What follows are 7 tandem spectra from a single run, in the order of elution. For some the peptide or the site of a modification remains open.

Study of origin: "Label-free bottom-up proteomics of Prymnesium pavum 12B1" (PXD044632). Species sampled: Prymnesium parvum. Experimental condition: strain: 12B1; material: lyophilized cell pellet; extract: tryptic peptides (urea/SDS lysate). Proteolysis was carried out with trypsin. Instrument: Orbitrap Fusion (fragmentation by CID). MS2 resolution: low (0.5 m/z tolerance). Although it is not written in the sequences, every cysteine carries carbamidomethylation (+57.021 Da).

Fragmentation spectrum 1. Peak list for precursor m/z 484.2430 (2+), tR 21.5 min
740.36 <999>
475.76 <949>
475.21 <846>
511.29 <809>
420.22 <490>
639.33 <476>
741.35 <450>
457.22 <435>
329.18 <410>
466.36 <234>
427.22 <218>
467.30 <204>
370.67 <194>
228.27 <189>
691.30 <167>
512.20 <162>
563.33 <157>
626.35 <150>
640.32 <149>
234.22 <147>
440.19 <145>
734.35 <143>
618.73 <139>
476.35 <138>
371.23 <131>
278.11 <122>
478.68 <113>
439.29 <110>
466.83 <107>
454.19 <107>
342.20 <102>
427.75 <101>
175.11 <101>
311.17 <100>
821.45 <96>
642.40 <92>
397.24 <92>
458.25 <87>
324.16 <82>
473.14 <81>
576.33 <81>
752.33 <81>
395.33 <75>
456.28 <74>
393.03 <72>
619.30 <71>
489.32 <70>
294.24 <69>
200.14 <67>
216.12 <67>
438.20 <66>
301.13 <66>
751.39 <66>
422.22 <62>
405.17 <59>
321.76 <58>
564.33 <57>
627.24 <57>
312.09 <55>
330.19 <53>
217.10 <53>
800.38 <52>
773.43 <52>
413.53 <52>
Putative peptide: GGITQGGYSK (confidence 0.99)
Molecular formula: C41H66N12O15; Backbone bonds with an ion: 8 of 9; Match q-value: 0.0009; Species: Prymnesium parvum
Identified fragments:
740.36 <999> [y7]
475.76 <949> [?]
475.21 <846> [p-H2O(2+)]
511.29 <809> [y5]
420.22 <490> [?]
639.33 <476> [y6]
741.35 <450> [y7+i]
457.22 <435> [b5]
329.18 <410> [b4]
466.36 <234> [?]
427.22 <218> [y8(2+)]
467.30 <204> [?]
370.67 <194> [y7(2+)]
228.27 <189> [b3]
691.30 <167> [?]
512.20 <162> [y5+i]
563.33 <157> [?]
626.35 <150> [?]
640.32 <149> [y6+i]
234.22 <147> [y2]
440.19 <145> [b5-NH3]
734.35 <143> [b8]
618.73 <139> [?]
476.35 <138> [?]
371.23 <131> [?]
278.11 <122> [?]
478.68 <113> [?]
439.29 <110> [b5-H2O]
466.83 <107> [?]
454.19 <107> [y4]
342.20 <102> [?]
427.75 <101> [?]
175.11 <101> [?]
311.17 <100> [b4-H2O]
821.45 <96> [b9]
642.40 <92> [?]
397.24 <92> [y3]
458.25 <87> [b5+i]
324.16 <82> [?]
473.14 <81> [?]
576.33 <81> [?]
752.33 <81> [?]
395.33 <75> [?]
456.28 <74> [?]
393.03 <72> [?]
619.30 <71> [?]
489.32 <70> [?]
294.24 <69> [?]
200.14 <67> [a3]
216.12 <67> [y2-H2O]
438.20 <66> [?]
301.13 <66> [a4]
751.39 <66> [?]
422.22 <62> [?]
405.17 <59> [?]
321.76 <58> [?]
564.33 <57> [?]
627.24 <57> [?]
312.09 <55> [?]
330.19 <53> [?]
217.10 <53> [?]
800.38 <52> [?]
773.43 <52> [?]
413.53 <52> [?]

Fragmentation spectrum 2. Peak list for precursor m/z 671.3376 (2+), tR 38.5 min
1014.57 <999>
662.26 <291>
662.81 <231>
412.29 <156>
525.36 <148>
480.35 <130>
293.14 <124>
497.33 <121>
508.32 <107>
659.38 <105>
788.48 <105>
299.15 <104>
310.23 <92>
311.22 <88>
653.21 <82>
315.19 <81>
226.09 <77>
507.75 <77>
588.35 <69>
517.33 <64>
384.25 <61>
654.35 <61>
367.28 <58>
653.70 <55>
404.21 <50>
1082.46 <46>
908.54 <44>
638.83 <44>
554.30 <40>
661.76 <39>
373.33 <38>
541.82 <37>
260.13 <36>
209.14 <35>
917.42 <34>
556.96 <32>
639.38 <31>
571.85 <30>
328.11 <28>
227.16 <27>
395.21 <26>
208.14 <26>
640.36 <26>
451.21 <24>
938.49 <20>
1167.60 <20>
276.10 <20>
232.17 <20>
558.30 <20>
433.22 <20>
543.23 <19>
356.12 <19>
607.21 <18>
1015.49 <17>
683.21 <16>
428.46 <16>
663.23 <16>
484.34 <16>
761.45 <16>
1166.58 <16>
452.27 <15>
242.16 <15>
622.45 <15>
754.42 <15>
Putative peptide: [+27.9949]-GNKPEEAALQTR (confidence 0.80)
Identified fragments:
1014.57 <999> [y9]
662.26 <291> [p-H2O(2+)]
662.81 <231> [?]
412.29 <156> [?]
525.36 <148> [?]
480.35 <130> [?]
293.14 <124> [?]
497.33 <121> [?]
508.32 <107> [?]
659.38 <105> [y6]
788.48 <105> [y7]
299.15 <104> [?]
310.23 <92> [b3-H2O]
311.22 <88> [?]
653.21 <82> [?]
315.19 <81> [?]
226.09 <77> [?]
507.75 <77> [y9(2+)]
588.35 <69> [y5]
517.33 <64> [y4]
384.25 <61> [?]
654.35 <61> [?]
367.28 <58> [?]
653.70 <55> [?]
404.21 <50> [y3]
1082.46 <46> [?]
908.54 <44> [?]
638.83 <44> [?]
554.30 <40> [b5]
661.76 <39> [?]
373.33 <38> [?]
541.82 <37> [?]
260.13 <36> [?]
209.14 <35> [?]
917.42 <34> [y8]
556.96 <32> [?]
639.38 <31> [?]
571.85 <30> [y10(2+)]
328.11 <28> [b3]
227.16 <27> [?]
395.21 <26> [?]
208.14 <26> [?]
640.36 <26> [?]
451.21 <24> [?]
938.49 <20> [b9]
1167.60 <20> [b11]
276.10 <20> [?]
232.17 <20> [?]
558.30 <20> [?]
433.22 <20> [?]
543.23 <19> [?]
356.12 <19> [?]
607.21 <18> [?]
1015.49 <17> [y9+i]
683.21 <16> [?]
428.46 <16> [?]
663.23 <16> [?]
484.34 <16> [?]
761.45 <16> [?]
1166.58 <16> [?]
452.27 <15> [?]
242.16 <15> [?]
622.45 <15> [?]
754.42 <15> [?]

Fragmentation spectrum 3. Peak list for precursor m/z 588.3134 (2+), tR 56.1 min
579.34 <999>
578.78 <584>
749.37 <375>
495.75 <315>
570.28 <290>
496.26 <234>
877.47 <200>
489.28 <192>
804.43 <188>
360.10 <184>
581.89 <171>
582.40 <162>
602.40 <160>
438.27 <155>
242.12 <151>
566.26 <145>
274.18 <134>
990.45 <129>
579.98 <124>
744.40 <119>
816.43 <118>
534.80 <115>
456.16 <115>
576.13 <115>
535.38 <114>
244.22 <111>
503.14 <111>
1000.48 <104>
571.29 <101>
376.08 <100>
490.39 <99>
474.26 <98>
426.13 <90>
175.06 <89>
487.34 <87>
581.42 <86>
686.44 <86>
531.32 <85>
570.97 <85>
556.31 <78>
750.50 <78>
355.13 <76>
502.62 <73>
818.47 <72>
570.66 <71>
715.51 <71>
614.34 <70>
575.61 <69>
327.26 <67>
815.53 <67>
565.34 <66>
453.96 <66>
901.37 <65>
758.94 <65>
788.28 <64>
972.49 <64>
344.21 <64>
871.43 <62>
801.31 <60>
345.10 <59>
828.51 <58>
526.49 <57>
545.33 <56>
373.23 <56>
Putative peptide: LALQSCEVVR via the M+1 peak (confidence 0.99)
Molecular formula: C49H87N15O16S; Backbone bonds with an ion: 7 of 9; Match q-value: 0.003; Species: Prymnesium parvum
Identified fragments:
579.34 <999> [?]
578.78 <584> [p-H2O(2+)]
749.37 <375> [y6]
495.75 <315> [y8(2+)]
570.28 <290> [?]
496.26 <234> [?]
877.47 <200> [y7]
489.28 <192> [?]
804.43 <188> [?]
360.10 <184> [?]
581.89 <171> [?]
582.40 <162> [?]
602.40 <160> [?]
438.27 <155> [?]
242.12 <151> [?]
566.26 <145> [?]
274.18 <134> [y2]
990.45 <129> [y8]
579.98 <124> [?]
744.40 <119> [?]
816.43 <118> [?]
534.80 <115> [?]
456.16 <115> [?]
576.13 <115> [?]
535.38 <114> [?]
244.22 <111> [?]
503.14 <111> [?]
1000.48 <104> [b9]
571.29 <101> [?]
376.08 <100> [?]
490.39 <99> [?]
474.26 <98> [?]
426.13 <90> [b4]
175.06 <89> [y1]
487.34 <87> [?]
581.42 <86> [?]
686.44 <86> [?]
531.32 <85> [y9(2+)]
570.97 <85> [?]
556.31 <78> [?]
750.50 <78> [y6+i]
355.13 <76> [y3-H2O]
502.62 <73> [?]
818.47 <72> [?]
570.66 <71> [?]
715.51 <71> [?]
614.34 <70> [?]
575.61 <69> [?]
327.26 <67> [?]
815.53 <67> [?]
565.34 <66> [?]
453.96 <66> [?]
901.37 <65> [b8]
758.94 <65> [?]
788.28 <64> [?]
972.49 <64> [?]
344.21 <64> [?]
871.43 <62> [?]
801.31 <60> [?]
345.10 <59> [?]
828.51 <58> [?]
526.49 <57> [?]
545.33 <56> [?]
373.23 <56> [y3]

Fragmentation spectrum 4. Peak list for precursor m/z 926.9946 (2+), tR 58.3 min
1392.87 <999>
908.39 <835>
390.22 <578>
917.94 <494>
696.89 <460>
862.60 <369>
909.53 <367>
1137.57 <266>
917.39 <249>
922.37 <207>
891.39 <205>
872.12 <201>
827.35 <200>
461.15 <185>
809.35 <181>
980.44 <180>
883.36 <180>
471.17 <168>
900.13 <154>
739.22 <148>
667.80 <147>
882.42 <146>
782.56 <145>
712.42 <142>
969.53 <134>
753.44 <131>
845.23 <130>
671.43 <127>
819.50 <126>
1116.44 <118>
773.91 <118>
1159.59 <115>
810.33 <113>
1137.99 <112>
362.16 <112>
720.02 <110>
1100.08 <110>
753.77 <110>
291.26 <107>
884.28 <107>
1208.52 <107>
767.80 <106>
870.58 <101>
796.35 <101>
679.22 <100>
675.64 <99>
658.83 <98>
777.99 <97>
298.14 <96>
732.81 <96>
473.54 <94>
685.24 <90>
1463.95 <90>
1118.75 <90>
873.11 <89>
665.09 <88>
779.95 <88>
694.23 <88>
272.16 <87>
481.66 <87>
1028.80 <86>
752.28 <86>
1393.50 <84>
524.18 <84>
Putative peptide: [+27.9949]-VYVAPSASKPITHAEVR (confidence 0.80)
Identified fragments:
1392.87 <999> [y13]
908.39 <835> [?]
390.22 <578> [b3]
917.94 <494> [p-H2O(2+)]
696.89 <460> [y13(2+)]
862.60 <369> [?]
909.53 <367> [?]
1137.57 <266> [y10]
917.39 <249> [?]
922.37 <207> [y8]
891.39 <205> [?]
872.12 <201> [?]
827.35 <200> [?]
461.15 <185> [b4]
809.35 <181> [?]
980.44 <180> [?]
883.36 <180> [?]
471.17 <168> [?]
900.13 <154> [?]
739.22 <148> [?]
667.80 <147> [?]
882.42 <146> [?]
782.56 <145> [?]
712.42 <142> [y6]
969.53 <134> [?]
753.44 <131> [?]
845.23 <130> [?]
671.43 <127> [?]
819.50 <126> [?]
1116.44 <118> [?]
773.91 <118> [?]
1159.59 <115> [?]
810.33 <113> [?]
1137.99 <112> [?]
362.16 <112> [a3]
720.02 <110> [?]
1100.08 <110> [?]
753.77 <110> [?]
291.26 <107> [b2]
884.28 <107> [?]
1208.52 <107> [y11]
767.80 <106> [?]
870.58 <101> [?]
796.35 <101> [?]
679.22 <100> [?]
675.64 <99> [?]
658.83 <98> [?]
777.99 <97> [?]
298.14 <96> [?]
732.81 <96> [?]
473.54 <94> [?]
685.24 <90> [?]
1463.95 <90> [y14]
1118.75 <90> [?]
873.11 <89> [?]
665.09 <88> [?]
779.95 <88> [?]
694.23 <88> [?]
272.16 <87> [?]
481.66 <87> [?]
1028.80 <86> [?]
752.28 <86> [?]
1393.50 <84> [?]
524.18 <84> [?]

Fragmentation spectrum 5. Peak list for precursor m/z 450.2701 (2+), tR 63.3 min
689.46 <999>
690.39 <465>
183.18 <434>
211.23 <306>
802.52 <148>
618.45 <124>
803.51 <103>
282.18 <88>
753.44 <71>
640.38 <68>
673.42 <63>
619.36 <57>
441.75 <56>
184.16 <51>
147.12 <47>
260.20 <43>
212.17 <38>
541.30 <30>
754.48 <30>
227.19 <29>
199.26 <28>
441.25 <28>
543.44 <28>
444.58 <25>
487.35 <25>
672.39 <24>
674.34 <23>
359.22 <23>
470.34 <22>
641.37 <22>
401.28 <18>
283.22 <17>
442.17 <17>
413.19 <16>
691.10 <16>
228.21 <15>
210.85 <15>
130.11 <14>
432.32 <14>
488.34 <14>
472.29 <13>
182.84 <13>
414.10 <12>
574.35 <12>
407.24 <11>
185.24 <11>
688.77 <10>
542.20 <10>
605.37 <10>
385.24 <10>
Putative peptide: PLAMQVLK (confidence 0.99)
Molecular formula: C41H74N10O10S; Backbone bonds with an ion: 7 of 7; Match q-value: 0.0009; Species: Prymnesium parvum
Identified fragments:
689.46 <999> [y6]
690.39 <465> [y6+i]
183.18 <434> [a2]
211.23 <306> [b2]
802.52 <148> [y7]
618.45 <124> [y5]
803.51 <103> [?]
282.18 <88> [b3]
753.44 <71> [b7]
640.38 <68> [b6]
673.42 <63> [?]
619.36 <57> [y5+i]
441.75 <56> [?]
184.16 <51> [?]
147.12 <47> [y1]
260.20 <43> [y2]
212.17 <38> [?]
541.30 <30> [b5]
754.48 <30> [b7+i]
227.19 <29> [?]
199.26 <28> [?]
441.25 <28> [p-H2O(2+)]
543.44 <28> [?]
444.58 <25> [?]
487.35 <25> [y4]
672.39 <24> [y6-NH3]
674.34 <23> [?]
359.22 <23> [y3]
470.34 <22> [y4-NH3]
641.37 <22> [b6+i]
401.28 <18> [?]
283.22 <17> [?]
442.17 <17> [?]
413.19 <16> [?]
691.10 <16> [?]
228.21 <15> [?]
210.85 <15> [?]
130.11 <14> [?]
432.32 <14> [?]
488.34 <14> [?]
472.29 <13> [?]
182.84 <13> [?]
414.10 <12> [?]
574.35 <12> [?]
407.24 <11> [?]
185.24 <11> [?]
688.77 <10> [?]
542.20 <10> [b5+i]
605.37 <10> [?]
385.24 <10> [?]

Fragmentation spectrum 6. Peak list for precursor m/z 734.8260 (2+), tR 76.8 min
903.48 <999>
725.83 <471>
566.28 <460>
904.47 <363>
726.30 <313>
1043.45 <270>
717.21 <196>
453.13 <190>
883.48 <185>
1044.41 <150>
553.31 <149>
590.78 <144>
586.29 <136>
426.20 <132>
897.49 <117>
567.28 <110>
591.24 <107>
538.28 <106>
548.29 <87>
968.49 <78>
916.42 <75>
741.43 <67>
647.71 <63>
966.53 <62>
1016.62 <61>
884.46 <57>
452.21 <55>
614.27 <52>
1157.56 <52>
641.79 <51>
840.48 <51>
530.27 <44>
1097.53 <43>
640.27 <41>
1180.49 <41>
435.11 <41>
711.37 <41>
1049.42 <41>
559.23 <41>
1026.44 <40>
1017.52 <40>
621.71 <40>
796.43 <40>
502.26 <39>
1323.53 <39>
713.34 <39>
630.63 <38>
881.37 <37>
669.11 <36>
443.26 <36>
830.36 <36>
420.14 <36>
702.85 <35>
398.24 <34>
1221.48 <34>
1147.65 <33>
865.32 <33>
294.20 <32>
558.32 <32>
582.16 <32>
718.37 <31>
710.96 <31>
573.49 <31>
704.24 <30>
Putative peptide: [+27.9949]-LFHCSNETGTFK (confidence 0.85)
Molecular formula: C64H93N17O21S; Backbone bonds with an ion: 7 of 11; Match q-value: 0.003; Species: Prymnesium parvum
Identified fragments:
903.48 <999> [?]
725.83 <471> [p-H2O(2+)]
566.28 <460> [?]
904.47 <363> [?]
726.30 <313> [?]
1043.45 <270> [y9]
717.21 <196> [?]
453.13 <190> [?]
883.48 <185> [y8]
1044.41 <150> [y9+i]
553.31 <149> [y5]
590.78 <144> [y10(2+)]
586.29 <136> [b4]
426.20 <132> [b3]
897.49 <117> [?]
567.28 <110> [?]
591.24 <107> [?]
538.28 <106> [?]
548.29 <87> [?]
968.49 <78> [?]
916.42 <75> [b7]
741.43 <67> [?]
647.71 <63> [?]
966.53 <62> [?]
1016.62 <61> [?]
884.46 <57> [y8+i]
452.21 <55> [y4]
614.27 <52> [?]
1157.56 <52> [b10-H2O]
641.79 <51> [?]
840.48 <51> [?]
530.27 <44> [?]
1097.53 <43> [?]
640.27 <41> [?]
1180.49 <41> [y10]
435.11 <41> [?]
711.37 <41> [?]
1049.42 <41> [?]
559.23 <41> [?]
1026.44 <40> [y9-NH3]
1017.52 <40> [?]
621.71 <40> [?]
796.43 <40> [y7]
502.26 <39> [?]
1323.53 <39> [?]
713.34 <39> [?]
630.63 <38> [?]
881.37 <37> [?]
669.11 <36> [?]
443.26 <36> [?]
830.36 <36> [?]
420.14 <36> [?]
702.85 <35> [?]
398.24 <34> [a3]
1221.48 <34> [?]
1147.65 <33> [?]
865.32 <33> [?]
294.20 <32> [y2]
558.32 <32> [a4]
582.16 <32> [?]
718.37 <31> [?]
710.96 <31> [?]
573.49 <31> [?]
704.24 <30> [?]

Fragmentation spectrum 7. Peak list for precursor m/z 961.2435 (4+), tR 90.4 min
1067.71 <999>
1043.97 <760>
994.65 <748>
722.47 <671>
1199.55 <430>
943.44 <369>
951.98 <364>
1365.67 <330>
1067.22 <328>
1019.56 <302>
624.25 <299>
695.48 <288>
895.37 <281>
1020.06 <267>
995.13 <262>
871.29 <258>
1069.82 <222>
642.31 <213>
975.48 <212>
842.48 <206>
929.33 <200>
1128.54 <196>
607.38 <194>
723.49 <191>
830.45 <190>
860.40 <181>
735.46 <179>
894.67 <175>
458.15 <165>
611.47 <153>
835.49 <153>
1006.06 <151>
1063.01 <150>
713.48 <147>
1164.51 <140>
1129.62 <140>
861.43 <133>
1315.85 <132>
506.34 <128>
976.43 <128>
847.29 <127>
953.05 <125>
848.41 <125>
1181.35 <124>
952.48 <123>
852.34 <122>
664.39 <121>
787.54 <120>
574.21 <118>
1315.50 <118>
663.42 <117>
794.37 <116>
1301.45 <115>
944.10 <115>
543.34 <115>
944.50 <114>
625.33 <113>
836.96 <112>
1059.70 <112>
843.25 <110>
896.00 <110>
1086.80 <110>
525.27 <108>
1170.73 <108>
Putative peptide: IAQETVAFDPSAPDFDVPTPAKPAPIAAEPADPAAKPK via the M+1 peak (confidence 0.90)
Molecular formula: C175H270N42O55; Backbone bonds with an ion: 8 of 37; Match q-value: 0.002; Species: Prymnesium parvum
Identified fragments:
1067.71 <999> [y32(3+)]
1043.97 <760> [y31(3+)]
994.65 <748> [y30(3+)]
722.47 <671> [?]
1199.55 <430> [?]
943.44 <369> [?]
951.98 <364> [?]
1365.67 <330> [?]
1067.22 <328> [?]
1019.56 <302> [y21(2+)]
624.25 <299> [b6-H2O]
695.48 <288> [?]
895.37 <281> [?]
1020.06 <267> [?]
995.13 <262> [?]
871.29 <258> [?]
1069.82 <222> [?]
642.31 <213> [b6]
975.48 <212> [b9]
842.48 <206> [b8-H2O]
929.33 <200> [?]
1128.54 <196> [?]
607.38 <194> [?]
723.49 <191> [?]
830.45 <190> [?]
860.40 <181> [b8]
735.46 <179> [?]
894.67 <175> [y9]
458.15 <165> [?]
611.47 <153> [y6]
835.49 <153> [?]
1006.06 <151> [?]
1063.01 <150> [?]
713.48 <147> [b7]
1164.51 <140> [?]
1129.62 <140> [?]
861.43 <133> [?]
1315.85 <132> [?]
506.34 <128> [?]
976.43 <128> [b9+i]
847.29 <127> [?]
953.05 <125> [?]
848.41 <125> [?]
1181.35 <124> [?]
952.48 <123> [?]
852.34 <122> [?]
664.39 <121> [?]
787.54 <120> [?]
574.21 <118> [?]
1315.50 <118> [?]
663.42 <117> [?]
794.37 <116> [?]
1301.45 <115> [?]
944.10 <115> [?]
543.34 <115> [b5]
944.50 <114> [?]
625.33 <113> [b6-H2O+i]
836.96 <112> [?]
1059.70 <112> [?]
843.25 <110> [?]
896.00 <110> [?]
1086.80 <110> [?]
525.27 <108> [b5-H2O]
1170.73 <108> [?]